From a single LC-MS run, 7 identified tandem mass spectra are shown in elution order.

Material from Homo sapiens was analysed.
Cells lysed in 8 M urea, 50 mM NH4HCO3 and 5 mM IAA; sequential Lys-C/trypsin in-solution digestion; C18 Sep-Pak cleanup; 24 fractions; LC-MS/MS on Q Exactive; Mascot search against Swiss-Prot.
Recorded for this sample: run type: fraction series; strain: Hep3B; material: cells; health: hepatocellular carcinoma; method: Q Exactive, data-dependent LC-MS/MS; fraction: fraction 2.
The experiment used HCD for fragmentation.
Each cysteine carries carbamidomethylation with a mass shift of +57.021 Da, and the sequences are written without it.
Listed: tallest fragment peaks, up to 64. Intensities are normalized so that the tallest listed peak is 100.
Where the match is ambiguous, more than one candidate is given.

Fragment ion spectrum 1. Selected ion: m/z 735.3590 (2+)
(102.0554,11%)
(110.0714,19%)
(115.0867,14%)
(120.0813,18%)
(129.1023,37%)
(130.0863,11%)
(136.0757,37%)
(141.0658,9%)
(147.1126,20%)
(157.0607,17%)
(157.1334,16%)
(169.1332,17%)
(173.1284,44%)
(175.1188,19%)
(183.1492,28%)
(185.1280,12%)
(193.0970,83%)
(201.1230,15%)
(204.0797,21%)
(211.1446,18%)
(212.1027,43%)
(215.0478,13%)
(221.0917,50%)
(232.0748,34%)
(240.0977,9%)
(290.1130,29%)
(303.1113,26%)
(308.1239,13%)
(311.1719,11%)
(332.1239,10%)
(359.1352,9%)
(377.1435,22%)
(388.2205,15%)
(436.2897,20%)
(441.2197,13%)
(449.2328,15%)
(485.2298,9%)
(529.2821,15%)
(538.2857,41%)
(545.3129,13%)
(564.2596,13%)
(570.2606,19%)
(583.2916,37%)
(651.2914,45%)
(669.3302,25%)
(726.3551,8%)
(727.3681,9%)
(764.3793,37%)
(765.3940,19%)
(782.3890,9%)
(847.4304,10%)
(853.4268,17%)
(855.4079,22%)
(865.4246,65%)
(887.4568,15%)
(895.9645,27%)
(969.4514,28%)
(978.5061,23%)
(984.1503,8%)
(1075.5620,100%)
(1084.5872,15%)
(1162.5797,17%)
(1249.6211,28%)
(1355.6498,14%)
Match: GYSSPLTLSDQSSK (prob. 0.99)
Bonds covered: 10 of 13 | Protein match: Long-chain-fatty-acid--CoA ligase 4 (ACSL4, O60488) | Measured neutral mass: 1468.703 Da
Fragment ions:
129.1023 y1-H2O
130.0863 y1-NH3
136.0757 immonium Y
147.1126 y1
173.1284 internal LS-CO
183.1492 internal PL-CO
193.0970 a2
201.1230 internal LS
211.1446 internal PL
221.0917 b2
290.1130 b3-H2O
308.1239 b3
377.1435 b4-H2O
449.2328 y4
529.2821 y10-H2O++
538.2857 y10++
564.2596 y5
651.2914 y6
726.3551 precursor-H2O++
764.3793 y7
865.4246 y8
978.5061 y9
1075.5620 y10
1162.5797 y11
1249.6211 y12

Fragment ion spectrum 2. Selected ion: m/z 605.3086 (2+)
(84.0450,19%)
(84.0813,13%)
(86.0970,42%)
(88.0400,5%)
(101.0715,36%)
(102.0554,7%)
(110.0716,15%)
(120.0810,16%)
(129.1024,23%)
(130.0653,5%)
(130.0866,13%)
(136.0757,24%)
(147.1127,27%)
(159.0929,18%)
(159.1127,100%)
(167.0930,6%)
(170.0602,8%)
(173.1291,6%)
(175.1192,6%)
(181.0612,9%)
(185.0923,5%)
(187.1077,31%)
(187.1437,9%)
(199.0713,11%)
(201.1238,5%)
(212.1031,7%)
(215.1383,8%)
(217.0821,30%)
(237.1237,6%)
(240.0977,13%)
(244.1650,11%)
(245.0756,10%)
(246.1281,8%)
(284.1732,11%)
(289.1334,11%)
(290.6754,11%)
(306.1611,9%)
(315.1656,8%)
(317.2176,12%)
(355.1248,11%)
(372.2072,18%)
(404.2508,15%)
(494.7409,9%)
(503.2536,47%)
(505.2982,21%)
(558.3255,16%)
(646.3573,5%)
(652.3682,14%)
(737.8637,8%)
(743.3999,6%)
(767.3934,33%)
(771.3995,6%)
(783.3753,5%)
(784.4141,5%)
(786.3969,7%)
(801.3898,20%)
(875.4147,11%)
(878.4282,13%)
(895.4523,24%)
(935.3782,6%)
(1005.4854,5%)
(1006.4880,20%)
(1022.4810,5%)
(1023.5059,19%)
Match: SVQQDFTSGLK (prob. 0.99)
Bonds covered: 8 of 10 | Protein match: Dysbindin (DTNBP1, Q96EV8) | Measured neutral mass: 1208.603 Da
Fragment ions:
84.0450 immonium Q-NH3
84.0813 immonium K-NH3
86.0970 immonium L/I
88.0400 immonium D
101.0715 immonium Q
120.0810 immonium F
129.1024 y1-H2O
130.0866 y1-NH3
147.1127 y1
159.1127 a2
187.1077 b2
315.1656 b3
317.2176 y3
404.2508 y4
503.2536 y9-H2O++
505.2982 y5
652.3682 y6
767.3934 y7
878.4282 y8-NH3
895.4523 y8
1006.4880 y9-NH3
1023.5059 y9

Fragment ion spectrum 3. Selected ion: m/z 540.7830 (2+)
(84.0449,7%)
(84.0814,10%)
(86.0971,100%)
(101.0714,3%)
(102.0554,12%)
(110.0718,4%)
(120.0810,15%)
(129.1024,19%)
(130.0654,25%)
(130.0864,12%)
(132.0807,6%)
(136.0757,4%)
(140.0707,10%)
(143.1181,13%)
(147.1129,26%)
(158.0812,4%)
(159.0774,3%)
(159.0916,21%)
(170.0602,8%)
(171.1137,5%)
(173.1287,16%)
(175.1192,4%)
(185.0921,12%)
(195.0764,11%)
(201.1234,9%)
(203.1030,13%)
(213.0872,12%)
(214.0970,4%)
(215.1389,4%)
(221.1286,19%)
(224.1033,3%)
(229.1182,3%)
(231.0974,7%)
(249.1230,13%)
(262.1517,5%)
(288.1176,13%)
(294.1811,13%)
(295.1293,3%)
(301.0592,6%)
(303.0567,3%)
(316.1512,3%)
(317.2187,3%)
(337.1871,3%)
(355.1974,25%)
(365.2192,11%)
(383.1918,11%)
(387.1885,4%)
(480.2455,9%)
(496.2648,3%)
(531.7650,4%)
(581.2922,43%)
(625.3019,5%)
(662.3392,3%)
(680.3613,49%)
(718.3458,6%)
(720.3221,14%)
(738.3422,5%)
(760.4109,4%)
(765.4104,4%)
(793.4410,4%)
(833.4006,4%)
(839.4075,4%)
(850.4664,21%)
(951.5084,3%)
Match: ETGLVTDAFK (prob. 0.99)
Bonds covered: 9 of 9 | Measured neutral mass: 1079.551 Da
Fragment ions:
84.0449 immonium E-H2O
84.0814 immonium K-NH3
86.0971 immonium L/I
102.0554 a1
120.0810 immonium F
129.1024 y1-H2O
130.0864 y1-NH3
143.1181 internal GL-CO
147.1129 y1
159.0774 internal TG
171.1137 internal GL
173.1287 internal VT-CO
201.1234 internal VT
203.1030 a2
213.0872 b2-H2O
231.0974 b2
288.1176 b3
294.1811 y2
316.1512 internal VTD
365.2192 y3
383.1918 b4-H2O
387.1885 internal VTDA
480.2455 y4
581.2922 y5
680.3613 y6
793.4410 y7
850.4664 y8
951.5084 y9

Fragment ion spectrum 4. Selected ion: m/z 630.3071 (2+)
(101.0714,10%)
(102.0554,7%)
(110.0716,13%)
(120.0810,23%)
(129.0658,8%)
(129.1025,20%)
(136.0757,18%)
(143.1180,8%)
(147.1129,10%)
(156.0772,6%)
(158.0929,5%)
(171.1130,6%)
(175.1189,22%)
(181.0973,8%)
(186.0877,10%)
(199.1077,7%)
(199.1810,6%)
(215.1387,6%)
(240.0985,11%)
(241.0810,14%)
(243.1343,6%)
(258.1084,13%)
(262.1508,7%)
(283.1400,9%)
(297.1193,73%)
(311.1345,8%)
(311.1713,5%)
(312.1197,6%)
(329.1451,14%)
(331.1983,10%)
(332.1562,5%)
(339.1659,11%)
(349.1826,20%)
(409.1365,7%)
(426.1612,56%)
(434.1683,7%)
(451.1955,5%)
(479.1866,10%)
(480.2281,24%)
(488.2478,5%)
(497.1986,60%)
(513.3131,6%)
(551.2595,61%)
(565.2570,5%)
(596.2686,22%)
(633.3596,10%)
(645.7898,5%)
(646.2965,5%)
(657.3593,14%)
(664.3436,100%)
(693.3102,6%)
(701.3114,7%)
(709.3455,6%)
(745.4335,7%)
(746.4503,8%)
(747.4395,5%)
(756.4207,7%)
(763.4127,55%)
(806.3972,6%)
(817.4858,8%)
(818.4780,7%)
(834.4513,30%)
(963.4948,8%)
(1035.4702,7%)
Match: [Gln->pyro-Glu]-QGQEAVLAMSSR (prob. 0.99)
Bonds covered: 9 of 11 | Protein match: Splicing factor 3B subunit 3 (SF3B3, Q15393) | Measured neutral mass: 1258.600 Da
Fragment ions:
101.0714 immonium Q
102.0554 immonium E
143.1180 internal AV-CO
158.0929 y1-NH3
171.1130 internal AV
175.1189 y1
186.0877 internal GQ
240.0985 internal QE-H2O
258.1084 internal QE
262.1508 y2
297.1193 b3
311.1345 internal QEA-H2O
329.1451 internal QEA
332.1562 y3-NH3
349.1826 y3
409.1365 b4-NH3
426.1612 b4
479.1866 b5-H2O
480.2281 y4
497.1986 b5
551.2595 y5
596.2686 b6
664.3436 y6
709.3455 b7
763.4127 y7
834.4513 y8
963.4948 y9

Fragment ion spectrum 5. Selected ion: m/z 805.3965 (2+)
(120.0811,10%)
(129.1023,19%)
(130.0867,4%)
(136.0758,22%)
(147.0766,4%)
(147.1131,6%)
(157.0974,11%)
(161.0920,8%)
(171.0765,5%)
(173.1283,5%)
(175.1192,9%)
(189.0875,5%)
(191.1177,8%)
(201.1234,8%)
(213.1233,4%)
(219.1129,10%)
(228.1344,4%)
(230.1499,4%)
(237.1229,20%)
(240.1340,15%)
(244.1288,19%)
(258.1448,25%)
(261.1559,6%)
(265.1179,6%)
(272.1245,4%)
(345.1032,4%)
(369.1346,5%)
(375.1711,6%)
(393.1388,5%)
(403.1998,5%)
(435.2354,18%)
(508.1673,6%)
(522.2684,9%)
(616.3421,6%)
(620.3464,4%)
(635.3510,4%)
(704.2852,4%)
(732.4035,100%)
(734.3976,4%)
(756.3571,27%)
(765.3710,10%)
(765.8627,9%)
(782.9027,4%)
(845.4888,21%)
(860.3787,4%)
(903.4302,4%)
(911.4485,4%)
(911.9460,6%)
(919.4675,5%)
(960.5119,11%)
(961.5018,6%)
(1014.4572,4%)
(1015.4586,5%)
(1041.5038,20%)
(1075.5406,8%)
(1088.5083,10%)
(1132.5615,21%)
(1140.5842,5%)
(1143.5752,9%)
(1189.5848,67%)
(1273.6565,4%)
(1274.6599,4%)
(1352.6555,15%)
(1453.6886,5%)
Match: GVTYGGDDIPLSPYR (prob. 0.99)
Bonds covered: 12 of 14 | Protein match: Filamin-B (FLNB, O75369) | Measured neutral mass: 1608.778 Da
Fragment ions:
129.1023 a2
136.0758 immonium Y
157.0974 b2
173.1283 internal VT-CO
175.1192 y1
201.1234 internal VT
230.1499 a3
237.1229 internal TY-CO
240.1340 b3-H2O
258.1448 b3
265.1179 internal TY
345.1032 internal GGDD
393.1388 internal YGGD
403.1998 b4-H2O
435.2354 y3
522.2684 y4
635.3510 y5
732.4035 y6
845.4888 y7
860.3787 b9-H2O
960.5119 y8
1075.5406 y9
1132.5615 y10
1189.5848 y11
1352.6555 y12
1453.6886 y13

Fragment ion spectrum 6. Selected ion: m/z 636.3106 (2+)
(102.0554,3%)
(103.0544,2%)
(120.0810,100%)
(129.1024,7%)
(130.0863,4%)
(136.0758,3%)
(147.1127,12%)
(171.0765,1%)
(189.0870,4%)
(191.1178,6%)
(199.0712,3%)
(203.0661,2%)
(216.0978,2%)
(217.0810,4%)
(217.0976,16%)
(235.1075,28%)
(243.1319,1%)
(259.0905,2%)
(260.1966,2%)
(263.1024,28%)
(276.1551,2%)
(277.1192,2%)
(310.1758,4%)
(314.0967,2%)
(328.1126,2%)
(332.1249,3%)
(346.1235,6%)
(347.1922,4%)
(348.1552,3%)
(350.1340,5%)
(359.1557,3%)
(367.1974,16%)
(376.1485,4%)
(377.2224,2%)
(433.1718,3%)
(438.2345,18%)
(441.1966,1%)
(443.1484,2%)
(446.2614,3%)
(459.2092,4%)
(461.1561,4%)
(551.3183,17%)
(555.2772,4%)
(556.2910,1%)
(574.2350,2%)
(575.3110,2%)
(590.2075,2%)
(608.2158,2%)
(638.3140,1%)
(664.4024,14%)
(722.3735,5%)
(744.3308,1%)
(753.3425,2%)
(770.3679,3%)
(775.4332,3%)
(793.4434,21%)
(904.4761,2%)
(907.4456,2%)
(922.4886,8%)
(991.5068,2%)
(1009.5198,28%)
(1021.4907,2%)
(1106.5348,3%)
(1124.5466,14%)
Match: FDSEEILAGYK (prob. 0.99)
Bonds covered: 10 of 10 | Protein match: Asparagine--tRNA ligase, cytoplasmic (NARS1, O43776) | Measured neutral mass: 1270.607 Da
Fragment ions:
102.0554 immonium E
120.0810 immonium F
129.1024 y1-H2O
130.0863 y1-NH3
136.0758 immonium Y
147.1127 y1
189.0870 internal SE-CO
199.0712 internal SE-H2O
203.0661 internal DS
217.0810 internal SE
235.1075 a2
243.1319 internal EI
259.0905 internal EE
263.1024 b2
310.1758 y2
328.1126 internal SEE-H2O
332.1249 b3-H2O
346.1235 internal SEE
350.1340 b3
367.1974 y3
438.2345 y4
459.2092 internal SEEI
551.3183 y5
590.2075 b5-H2O
608.2158 b5
664.4024 y6
775.4332 y7-H2O
793.4434 y7
904.4761 y8-H2O
922.4886 y8
991.5068 y9-H2O
1009.5198 y9
1106.5348 y10-H2O
1124.5466 y10

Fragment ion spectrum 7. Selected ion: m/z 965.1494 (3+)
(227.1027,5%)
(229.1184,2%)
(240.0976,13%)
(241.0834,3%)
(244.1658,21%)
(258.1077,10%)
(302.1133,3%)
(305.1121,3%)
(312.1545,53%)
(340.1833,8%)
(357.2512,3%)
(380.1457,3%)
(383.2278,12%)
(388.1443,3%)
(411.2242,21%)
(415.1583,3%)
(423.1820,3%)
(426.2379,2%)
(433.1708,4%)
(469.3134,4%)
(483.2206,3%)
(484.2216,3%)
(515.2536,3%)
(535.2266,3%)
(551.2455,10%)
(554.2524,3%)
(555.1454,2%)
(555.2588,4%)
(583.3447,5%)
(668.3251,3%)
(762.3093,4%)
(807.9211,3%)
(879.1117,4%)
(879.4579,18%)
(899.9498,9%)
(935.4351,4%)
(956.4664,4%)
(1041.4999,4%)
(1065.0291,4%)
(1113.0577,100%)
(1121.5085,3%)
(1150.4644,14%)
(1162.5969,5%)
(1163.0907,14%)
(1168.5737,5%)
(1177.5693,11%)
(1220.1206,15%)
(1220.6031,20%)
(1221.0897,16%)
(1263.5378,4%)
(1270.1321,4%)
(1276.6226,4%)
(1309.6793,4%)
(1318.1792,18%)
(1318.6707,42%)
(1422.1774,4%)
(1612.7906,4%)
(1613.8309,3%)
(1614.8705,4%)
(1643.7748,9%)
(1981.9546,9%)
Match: EQPVDVPSEIADSSMTRPQELPELPK with an M+1 precursor (prob. 0.90)
Bonds covered: 8 of 25 | Protein match: Protein SON (SON, P18583) | Measured neutral mass: 2892.426 Da (M+1 peak)
Fragment ions:
240.0976 b2-H2O
241.0834 b2-NH3
244.1658 y2
258.1077 b2
312.1545 internal PVD
357.2512 y3
411.2242 internal PVDV
551.2455 b5-H2O
583.3447 y5
668.3251 b6
879.1117 y24+++
899.9498 y16++
1113.0577 y20++
1162.5969 y21++
1163.0907 y21++ M+1
1220.1206 y22++
1318.1792 y24++
1318.6707 y24++ M+1